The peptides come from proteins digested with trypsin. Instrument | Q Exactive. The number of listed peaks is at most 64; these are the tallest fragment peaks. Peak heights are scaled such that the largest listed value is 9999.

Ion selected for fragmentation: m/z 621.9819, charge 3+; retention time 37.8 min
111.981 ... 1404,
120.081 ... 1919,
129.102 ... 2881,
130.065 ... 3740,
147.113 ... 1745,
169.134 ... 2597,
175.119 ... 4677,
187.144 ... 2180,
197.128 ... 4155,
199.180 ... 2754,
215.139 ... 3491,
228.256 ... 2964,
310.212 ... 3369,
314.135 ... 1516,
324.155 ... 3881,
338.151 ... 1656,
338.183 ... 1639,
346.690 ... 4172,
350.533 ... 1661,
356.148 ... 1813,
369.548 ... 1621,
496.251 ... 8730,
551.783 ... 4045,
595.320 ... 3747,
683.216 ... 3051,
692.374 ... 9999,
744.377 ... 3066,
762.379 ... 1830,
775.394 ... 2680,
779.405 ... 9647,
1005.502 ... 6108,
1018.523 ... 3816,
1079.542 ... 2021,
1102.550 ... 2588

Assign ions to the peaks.
692.374 (y6+), 779.405 (y7+), 496.251 (y4+), 1005.502 (y9+), 175.119 (y1+), 346.690 (y6++), 197.128 (b2-H2O+), 551.783 (y10++), 324.155 (int(PPE)), 595.320 (y5+), 215.139 (b2+), 310.212 (b3-H2O+), 744.377 (b6-H2O+), 1102.550 (y10+), 187.144 (a2+), 762.379 (b6+), 338.183 (y2+), 314.135 (int(PES))

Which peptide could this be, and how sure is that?
ITIM[Oxidation]WTPPESPVTGYR
Confidence: 98%